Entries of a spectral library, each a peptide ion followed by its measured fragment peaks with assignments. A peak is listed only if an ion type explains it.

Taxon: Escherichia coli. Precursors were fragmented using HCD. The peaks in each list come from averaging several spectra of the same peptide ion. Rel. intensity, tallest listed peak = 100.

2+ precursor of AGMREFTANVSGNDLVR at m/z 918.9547
• mz=175.120 | int=84.8 | ion=y1
• mz=387.274 | int=94.3 | ion=y3
• mz=416.211 | int=17.5 | ion=b4
• mz=760.397 | int=21.5 | ion=y7
• mz=909.955 | int=62.6 | ion=precursor-H2O++
• mz=910.451 | int=100.0 | ion=precursor-NH3++
• mz=973.512 | int=17.8 | ion=y9
• mz=1044.550 | int=19.2 | ion=y10
• mz=1077.520 | int=18.5 | ion=b10
• mz=1145.600 | int=23.1 | ion=y11
• mz=1292.671 | int=23.8 | ion=y12
• mz=1421.715 | int=22.7 | ion=y13
• mz=1450.648 | int=78.9 | ion=b14
• mz=1662.796 | int=30.0 | ion=b16
Confidence in the match: confident

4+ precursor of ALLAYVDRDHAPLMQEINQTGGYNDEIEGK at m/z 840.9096
• mz=243.109 | int=11.9 | ion=int. NQ
• mz=258.109 | int=6.3 | ion=int. QE
• mz=298.213 | int=18.9 | ion=b3
• mz=315.167 | int=20.1 | ion=y3-H2O
• mz=333.177 | int=24.3 | ion=y3
• mz=369.251 | int=7.9 | ion=b4
• mz=446.262 | int=16.8 | ion=y4
• mz=470.244 | int=8.5 | ion=int. PLMQ
• mz=575.305 | int=13.5 | ion=y5
• mz=577.802 | int=16.1 | ion=b10++
• mz=599.286 | int=17.3 | ion=int. PLMQE
• mz=613.321 | int=24.1 | ion=b11++
• mz=646.794 | int=7.5 | ion=y12-H2O++
• mz=661.848 | int=6.3 | ion=b12++
• mz=690.332 | int=16.3 | ion=y6
• mz=712.370 | int=9.0 | ion=int. PLMQEI
• mz=718.391 | int=29.6 | ion=b13++
• mz=783.910 | int=26.6 | ion=b14++
• mz=787.353 | int=6.3 | ion=y7-NH3
• mz=804.375 | int=33.9 | ion=y7
• mz=847.940 | int=36.3 | ion=b15++
• mz=903.951 | int=6.8 | ion=b16-NH3++
• mz=912.461 | int=100.0 | ion=b16++
• mz=967.443 | int=16.8 | ion=y8
• mz=969.004 | int=28.2 | ion=b17++
• mz=1017.531 | int=15.2 | ion=b9
• mz=1024.460 | int=28.7 | ion=y9
• mz=1026.025 | int=24.6 | ion=b18++
• mz=1081.481 | int=96.9 | ion=y10
• mz=1090.055 | int=12.0 | ion=b19++
• mz=1154.596 | int=20.3 | ion=b10
• mz=1182.528 | int=46.7 | ion=y11
• mz=1197.626 | int=13.3 | ion=a11
• mz=1225.635 | int=62.7 | ion=b11
• mz=1293.573 | int=11.6 | ion=y12-NH3
• mz=1424.631 | int=9.9 | ion=y13
• mz=1566.812 | int=6.6 | ion=b14
Confidence in the match: confident

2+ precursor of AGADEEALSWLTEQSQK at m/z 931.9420
• mz=129.066 | int=20.6 | ion=b2
• mz=129.102 | int=17.2 | ion=y1-H2O
• mz=147.112 | int=17.3 | ion=y1
• mz=200.102 | int=16.0 | ion=b3
• mz=244.092 | int=25.4 | ion=int. GAD
• mz=245.076 | int=29.4 | ion=int. DE
• mz=315.129 | int=33.8 | ion=b4
• mz=330.129 | int=17.3 | ion=int. EEA
• mz=362.203 | int=41.5 | ion=y3
• mz=374.119 | int=20.3 | ion=int. DEE
• mz=490.261 | int=28.8 | ion=y4
• mz=555.203 | int=21.5 | ion=b6-H2O
• mz=619.302 | int=23.4 | ion=y5
• mz=644.252 | int=21.7 | ion=b7
• mz=720.351 | int=67.8 | ion=y6
• mz=833.433 | int=47.0 | ion=y7
• mz=1019.515 | int=54.5 | ion=y8
• mz=1106.547 | int=100.0 | ion=y9
• mz=1219.628 | int=42.7 | ion=y10
• mz=1290.665 | int=35.5 | ion=y11
Confidence in the match: confident

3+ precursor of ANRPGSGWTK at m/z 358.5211
• mz=84.081 | int=90.3 | ion=K-NH3 immonium
• mz=112.087 | int=31.2 | ion=R-NH3 immonium
• mz=129.102 | int=100.0 | ion=y1-H2O
• mz=130.087 | int=40.1 | ion=y1-NH3
• mz=147.113 | int=78.7 | ion=y1
• mz=158.093 | int=24.0 | ion=a2
• mz=159.092 | int=25.0 | ion=W immonium
• mz=230.151 | int=10.6 | ion=y2-H2O
• mz=248.161 | int=38.0 | ion=y2
• mz=434.240 | int=10.6 | ion=y3
• mz=444.739 | int=21.0 | ion=y8++
• mz=491.262 | int=12.3 | ion=y4
• mz=493.251 | int=10.8 | ion=y9-NH3++
• mz=501.760 | int=51.5 | ion=y9++
Confidence in the match: confident